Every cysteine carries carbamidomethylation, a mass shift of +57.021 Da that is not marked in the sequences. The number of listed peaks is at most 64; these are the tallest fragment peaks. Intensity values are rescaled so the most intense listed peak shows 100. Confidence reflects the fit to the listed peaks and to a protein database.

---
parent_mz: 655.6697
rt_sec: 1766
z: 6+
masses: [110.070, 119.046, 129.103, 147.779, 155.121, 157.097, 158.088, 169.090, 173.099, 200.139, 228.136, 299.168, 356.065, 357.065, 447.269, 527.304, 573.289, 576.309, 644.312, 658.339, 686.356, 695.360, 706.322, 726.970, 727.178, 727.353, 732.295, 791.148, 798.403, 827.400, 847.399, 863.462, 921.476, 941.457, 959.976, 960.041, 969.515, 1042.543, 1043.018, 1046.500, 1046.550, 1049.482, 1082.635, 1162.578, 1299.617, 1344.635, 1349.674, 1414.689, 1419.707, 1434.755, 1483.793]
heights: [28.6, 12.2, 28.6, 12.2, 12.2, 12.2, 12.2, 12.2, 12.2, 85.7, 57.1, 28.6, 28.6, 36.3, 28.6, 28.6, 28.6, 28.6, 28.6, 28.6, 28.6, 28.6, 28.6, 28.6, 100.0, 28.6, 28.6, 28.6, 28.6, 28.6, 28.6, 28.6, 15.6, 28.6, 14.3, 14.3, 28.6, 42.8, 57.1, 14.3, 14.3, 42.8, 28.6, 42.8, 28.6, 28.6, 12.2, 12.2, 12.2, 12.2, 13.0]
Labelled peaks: 110.070 (imm. H) | 200.139 (a2) | 228.136 (b2) | 299.168 (b3) | 447.269 (y4) | 576.309 (y5) | 686.356 (y6-18) | 695.360 (y19(3+)) | 1042.543 (y19(2+)) | 1049.482 (y9) | 1162.578 (y10) | 1299.617 (y11)
Top hit: NLAPEVDNAKFEEIFKPFGPVTSVHLETDQEGKSR [60%] / something else [40%]

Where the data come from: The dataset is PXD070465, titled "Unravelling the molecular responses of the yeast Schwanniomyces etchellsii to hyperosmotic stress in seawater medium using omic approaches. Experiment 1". Experimental condition: organism: Schwanniomyces etchellsii; strain: CECT 11406; material: yeast cells. The peptides come from proteins digested with trypsin. These spectra were measured on TripleTOF 6600+.